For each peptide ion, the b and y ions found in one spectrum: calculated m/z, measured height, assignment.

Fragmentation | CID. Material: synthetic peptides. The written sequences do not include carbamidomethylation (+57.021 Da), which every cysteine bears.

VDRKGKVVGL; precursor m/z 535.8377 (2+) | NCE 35
882.55(30) (b8); 783.48(170) (b7); 700.47(40) (y7); 684.42(110) (b6); 572.38(30) (y6);
556.32(10) (b5); 515.36(10) (y5); 499.30(40) (b4); 486.30(50) (y9^2); 470.29(619) (b9^2);
441.78(999) (b8^2); 428.79(709) (y8^2); 392.25(180) (b7^2); 387.26(20) (y4); 371.20(50) (b3);
342.71(40) (b6^2); 288.19(50) (y3); 189.12(20) (y2)

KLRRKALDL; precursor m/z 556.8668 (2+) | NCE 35
492.82(30) (y8^2); 491.32(999) (b8^2); 433.81(40) (b7^2); 341.75(20) (b5^2)

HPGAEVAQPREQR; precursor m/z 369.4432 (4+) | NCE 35
662.33(10) (b7); 592.31(40) (y10^2); 591.29(110) (b6); 556.79(30) (y9^2); 492.22(889) (b5);
446.57(10) (y12^3); 442.74(999) (y7^2); 434.22(20) (b12^3); 414.22(30) (y11^3); 407.22(380) (y6^2);
395.70(80) (b8^2); 363.18(170) (b4); 343.19(579) (y5^2); 331.67(190) (b7^2); 328.52(300) (y8^3);
303.18(10) (y2); 296.15(250) (b6^2); 292.14(80) (b3); 246.61(100) (b5^2); 235.12(110) (b2);
229.13(20) (y5^3); 182.09(10) (b4^2)

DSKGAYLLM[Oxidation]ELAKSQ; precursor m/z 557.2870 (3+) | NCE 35
1308.65(74) (b12); 1124.53(64) (b10); 995.49(64) (b9); 935.49(11) (y8); 848.45(457) (b8);
822.40(319) (y7); 762.39(914) (b14^2); 735.37(393) (b7); 734.40(74) (y13^2); 718.88(946) (b13^2);
675.37(553) (y6); 670.35(64) (y12^2); 654.83(574) (b12^2); 641.84(42) (y11^2); 622.28(159) (b6);
619.31(542) (b11^2); 606.32(202) (y10^2); 562.77(106) (b10^2); 546.32(414) (y5); 524.79(181) (y9^2);
498.25(553) (b9^2); 468.25(446) (y8^2); 459.22(191) (b5); 433.24(946) (y4); 424.73(276) (b8^2);
411.70(999) (y7^2); 388.18(11) (b4); 368.19(32) (b7^2); 362.20(361) (y3); 338.19(32) (y6^2);
331.16(42) (b3); 273.67(21) (y5^2); 234.11(223) (y2); 217.12(53) (y4^2); 181.61(11) (y3^2);
166.08(11) (b3^2)

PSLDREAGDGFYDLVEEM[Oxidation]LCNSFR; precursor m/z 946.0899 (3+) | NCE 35
1895.83(30) (y15); 1893.85(10) (b17); 1764.81(30) (b16); 1691.74(20) (y13); 1635.76(110) (b15);
1536.70(100) (b14); 1528.68(40) (y12); 1423.61(90) (b13); 1413.65(70) (y11); 1370.10(20) (y23^2);
1331.58(190) (b23^2); 1326.59(30) (y22^2); 1308.59(130) (b12); 1300.57(260) (y10); 1270.05(40) (y21^2);
1258.04(330) (b22^2); 1214.53(509) (b21^2); 1212.53(70) (y20^2); 1201.50(999) (y9); 1157.50(380) (b20^2);
1145.52(150) (b11); 1134.48(20) (y19^2); 1077.49(629) (b19^2); 1072.46(430) (y8); 1069.96(90) (y18^2);
1034.44(50) (y17^2); 1020.95(460) (b18^2); 998.45(60) (b10); 941.43(10) (b9); 919.91(100) (y14^2);
882.91(679) (b16^2); 846.37(60) (y13^2); 826.41(110) (b8); 818.39(529) (b15^2); 796.38(410) (y6);
769.38(899) (b7); 764.84(20) (y12^2); 712.31(829) (b13^2); 707.33(50) (y11^2); 698.35(90) (b6);
683.29(759) (y5); 654.80(90) (b12^2); 650.79(60) (y10^2); 601.25(40) (y9^2); 573.26(60) (b11^2);
569.30(50) (b5); 536.73(40) (y8^2); 523.26(340) (y4); 499.73(10) (b10^2); 472.21(30) (y7^2);
471.22(90) (b9^2); 413.20(50) (b4); 409.22(190) (y3); 398.69(10) (y6^2); 385.20(10) (b7^2);
322.19(110) (y2)

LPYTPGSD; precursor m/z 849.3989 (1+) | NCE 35
736.31(220) (y7); 716.36(190) (b7); 639.26(50) (y6); 629.33(90) (b6); 572.31(30) (b5);
476.20(420) (y5); 475.26(829) (b4); 375.15(999) (y4); 374.21(80) (b3); 278.10(30) (y3)

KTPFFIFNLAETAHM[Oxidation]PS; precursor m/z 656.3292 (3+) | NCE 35
1308.70(29) (b11); 1179.66(116) (b10); 1108.62(174) (b9); 1086.49(29) (y10); 995.53(275) (b8);
972.45(58) (y9); 931.47(72) (b16^2); 919.94(101) (y16^2); 882.94(622) (b15^2); 881.49(159) (b7);
869.42(261) (y15^2); 859.36(594) (y8); 820.89(14) (y14^2); 809.42(232) (b14^2); 788.32(999) (y7);
747.36(58) (y13^2); 740.90(232) (b13^2); 734.42(203) (b6); 705.38(391) (b12^2); 673.82(14) (y12^2);
659.28(14) (y6); 621.34(246) (b5); 617.28(159) (y11^2); 590.33(362) (b10^2); 558.23(449) (y5);
554.81(912) (b9^2); 543.75(87) (y10^2); 498.27(145) (b8^2); 487.20(420) (y4); 474.27(58) (b4);
441.25(14) (b7^2); 430.18(174) (y8^2); 394.67(43) (y7^2); 367.72(43) (b6^2); 350.14(72) (y3);
330.14(58) (y6^2); 279.62(29) (y5^2); 230.15(72) (b2); 203.10(58) (y2)